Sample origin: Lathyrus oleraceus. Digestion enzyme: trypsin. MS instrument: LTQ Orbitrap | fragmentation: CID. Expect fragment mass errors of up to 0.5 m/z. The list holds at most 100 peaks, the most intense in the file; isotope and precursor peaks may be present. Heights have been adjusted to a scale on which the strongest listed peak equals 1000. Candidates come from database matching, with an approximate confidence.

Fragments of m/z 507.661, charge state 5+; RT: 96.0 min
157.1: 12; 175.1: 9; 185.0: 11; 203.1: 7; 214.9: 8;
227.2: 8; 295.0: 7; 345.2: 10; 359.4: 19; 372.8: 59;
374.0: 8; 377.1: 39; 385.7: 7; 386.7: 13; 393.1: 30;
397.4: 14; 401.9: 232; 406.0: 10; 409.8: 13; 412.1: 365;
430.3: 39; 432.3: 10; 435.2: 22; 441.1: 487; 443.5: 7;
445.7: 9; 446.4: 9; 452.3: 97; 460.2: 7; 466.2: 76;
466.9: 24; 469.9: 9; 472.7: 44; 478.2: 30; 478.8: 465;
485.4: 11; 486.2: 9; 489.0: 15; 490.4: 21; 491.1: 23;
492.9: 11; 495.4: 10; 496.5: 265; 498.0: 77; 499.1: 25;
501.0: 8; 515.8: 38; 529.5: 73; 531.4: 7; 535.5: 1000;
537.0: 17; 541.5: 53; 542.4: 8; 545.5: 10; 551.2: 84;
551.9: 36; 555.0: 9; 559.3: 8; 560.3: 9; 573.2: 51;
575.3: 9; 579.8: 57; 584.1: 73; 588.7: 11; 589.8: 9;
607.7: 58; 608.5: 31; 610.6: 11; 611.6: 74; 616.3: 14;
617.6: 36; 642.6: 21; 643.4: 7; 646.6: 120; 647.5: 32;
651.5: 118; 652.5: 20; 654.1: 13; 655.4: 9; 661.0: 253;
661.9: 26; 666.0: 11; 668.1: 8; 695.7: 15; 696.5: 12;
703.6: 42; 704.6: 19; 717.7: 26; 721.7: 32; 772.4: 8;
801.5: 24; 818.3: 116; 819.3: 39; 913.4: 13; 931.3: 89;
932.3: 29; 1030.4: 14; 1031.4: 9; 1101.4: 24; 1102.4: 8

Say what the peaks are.
mz,ion
617.6,y12^2
412.1,y12^3
661.0,y13^2 +S
478.8,y14^3 +L
535.5,y16^3 +VA
818.3,b8
931.3,b9 +I
1101.4,b11 +VA
607.7,b12^2 +L
651.5,b13^2 +S
441.1,y13^3 or y8^2
551.2,y4-H2O or b11^2
819.3,b8 isotope
932.3,b9 isotope
1102.4,b11 isotope

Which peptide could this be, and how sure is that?
AMGLSDQDIVALSGGHTIGAAHKER [0.99]

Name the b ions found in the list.
b8, b9, b11, b12 and b13.

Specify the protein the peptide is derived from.
L-ascorbate peroxidase, cytosolic (APX1, P48534, Pisum sativum), residues 148 to 172.

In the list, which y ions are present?
y12, y13, y14 and y16.